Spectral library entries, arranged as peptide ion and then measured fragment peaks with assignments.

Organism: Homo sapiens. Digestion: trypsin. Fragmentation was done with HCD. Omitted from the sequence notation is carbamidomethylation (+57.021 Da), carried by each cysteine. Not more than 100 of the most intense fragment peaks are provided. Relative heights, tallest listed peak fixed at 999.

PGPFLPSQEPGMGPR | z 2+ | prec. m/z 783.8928
155.082	34	b2
169.096	17	?
217.134	63	int. PF-CO
240.135	36	?
245.129	93	int. PF
252.133	22	b3
274.154	17	?
279.133	18	?
302.152	29	int. GPF
329.194	29	y3
358.214	78	int. PFL
371.209	140	a4
375.203	19	?
387.240	45	?
399.205	228	b4
415.235	33	int. GPFL
425.219	16	?
467.265	19	?
484.294	410	a5
494.277	21	b5-H2O
512.289	643	b5
609.339	18	b6
614.310	197	y6
701.339	24	?
706.855	16	y13²⁺
707.356	20	y13²⁺ 13C
743.354	38	y7
768.874	17	?
871.404	11	y8
936.456	13	b9-NH3
953.474	44	b9
958.440	34	y9
1037.490	14	y10-H2O
1038.474	14	y10-NH3
1049.452	13	?
1055.498	999	y10
1161.545	13	?
1162.540	29	?
1163.558	22	?
1168.580	62	y11
1315.655	15	y12
Probability: 99%

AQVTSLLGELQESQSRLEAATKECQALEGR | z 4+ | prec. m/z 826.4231
120.080	74	?
129.102	467	?
133.042	68	C(cam) immonium
136.075	162	?
147.112	133	?
159.091	78	?
166.049	92	?
167.092	64	?
173.128	115	int. VT-CO
175.118	85	y1
183.076	206	b2-NH3
195.087	174	?
199.180	304	int. LL-CO
200.102	683	b2
201.123	233	int. VT
214.118	82	?
226.117	75	?
227.174	72	int. LL
230.149	83	int. TK
232.139	134	y2
243.133	86	int. EL
253.092	92	?
260.196	153	?
270.144	78	?
284.160	164	int. TSL-H2O
289.131	112	?
297.154	60	?
299.170	157	b3
300.154	157	int. LGE
302.170	138	int. TSL
313.187	61	int. QAL
380.154	69	?
393.259	66	?
413.237	71	int. LLGE
421.254	80	?
493.238	78	?
512.268	65	?
517.206	120	?
545.301	87	y5
565.299	131	?
569.288	73	?
572.339	86	?
574.250	90	?
583.304	60	b6-NH3
609.267	101	?
630.290	327	?
636.335	67	?
665.809	100	?
667.324	107	y12²⁺
678.377	69	?
686.832	244	?
695.407	68	b7-H2O
722.350	256	?
751.362	73	?
764.366	71	y20³⁺
778.897	71	?
779.390	90	y14-H2O²⁺
802.062	130	y21³⁺
804.888	64	?
810.388	86	?
814.407	61	?
833.392	193	y7
858.079	111	?
864.085	386	y23³⁺
880.403	96	?
896.107	74	?
901.779	425	y24³⁺
931.432	89	?
932.775	65	?
939.472	67	y25³⁺
962.430	212	y8
995.427	66	?
1002.166	96	y27³⁺
1007.484	128	?
1017.504	251	y18²⁺
1021.980	74	?
1028.528	85	?
1073.505	121	y9-NH3
1082.024	251	y19²⁺
1089.468	98	?
1090.519	127	y9
1094.491	94	?
1100.521	92	?
1137.530	102	y20-NH3²⁺
1141.615	187	?
1146.046	228	y20²⁺
1157.599	60	?
1202.594	243	y21²⁺
1209.516	105	?
1258.105	82	y22-H2O²⁺
1267.111	212	y22²⁺
1273.511	134	?
1287.103	134	y23-NH3²⁺
1295.624	999	y23²⁺
1322.581	105	?
1343.645	69	y24-NH3²⁺
1352.169	308	y24²⁺
1386.593	128	?
1409.198	95	?
1452.211	81	y26²⁺
Probability: 99%

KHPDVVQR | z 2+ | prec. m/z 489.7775
110.072	146	H immonium
129.102	109	?
175.119	36	y1
223.976	20	?
231.124	501	?
235.118	11	int. HP
240.008	14	?
241.987	31	?
248.150	28	b2-H2O
249.134	30	b2-NH3
258.019	134	?
266.161	129	b2
267.019	11	?
268.013	23	?
284.008	10	?
310.128	85	?
312.155	12	int. PDV
313.024	12	?
357.200	59	y6²⁺
416.725	102	y7-H2O²⁺
418.996	25	?
425.730	249	y7²⁺
437.946	14	?
446.945	13	?
455.957	59	?
462.976	25	?
464.957	597	?
465.953	430	?
472.174	17	?
474.952	50	?
478.973	86	?
480.989	346	?
501.313	127	y4
616.346	42	y5
617.342	22	?
696.369	25	y6-NH3
713.393	999	y6
850.449	28	y7
Probability: 99%

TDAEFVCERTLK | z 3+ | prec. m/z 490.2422
102.055	156	E immonium
110.072	148	?
120.081	533	F immonium
127.087	139	?
129.066	301	?
129.102	391	y1-H2O
130.086	291	y1-NH3
133.043	77	C(cam) immonium
136.076	67	?
143.081	33	?
145.097	158	?
147.113	471	y1
153.067	66	?
155.082	109	?
157.109	38	?
159.077	163	int. DA-CO
171.077	592	?
173.057	41	?
173.092	262	int. AE-CO
175.119	127	?
187.071	186	int. DA
189.087	551	a2
191.085	439	?
199.072	70	b2-H2O
201.087	389	int. AE
215.141	36	int. TL
217.082	748	b2
218.149	34	?
219.080	300	?
219.150	228	int. FV-CO
240.134	79	?
240.170	36	?
242.150	31	?
247.144	32	int. FV
249.124	119	int. EF-CO
261.127	31	?
268.166	109	?
270.109	100	b3-H2O
277.118	90	int. EF
286.705	38	?
287.205	64	?
288.120	126	b3
294.149	128	?
304.169	65	?
316.114	189	int. DAE
332.164	326	?
343.234	39	y3-H2O
348.155	217	int. AEF
355.236	91	?
371.157	63	?
403.714	94	y6²⁺
407.231	160	?
425.205	145	?
425.706	179	?
426.271	146	?
446.326	81	?
453.247	153	y7²⁺
458.270	235	?
463.181	70	int. DAEF
471.292	36	?
480.760	97	?
481.271	126	?
481.763	98	?
486.143	34	?
517.348	116	y4
518.271	83	y8-NH3²⁺
526.782	566	y8²⁺
535.294	135	?
582.297	162	y9-H2O²⁺
584.376	237	?
591.303	240	y9²⁺
609.313	33	?
617.826	31	?
626.821	464	y10²⁺
638.388	31	?
646.392	144	y5
648.377	480	?
660.310	36	?
674.389	31	?
678.322	87	?
678.420	31	?
684.337	284	y11²⁺
697.463	148	?
761.462	340	?
768.499	71	?
778.479	77	?
788.401	83	?
789.404	117	?
793.368	71	?
806.419	999	y6
832.495	112	?
842.476	178	?
843.493	36	?
905.488	464	y7
924.457	78	?
993.437	34	?
1052.560	420	y8
1054.539	33	?
1106.518	31	?
1107.527	39	?
Probability: 99%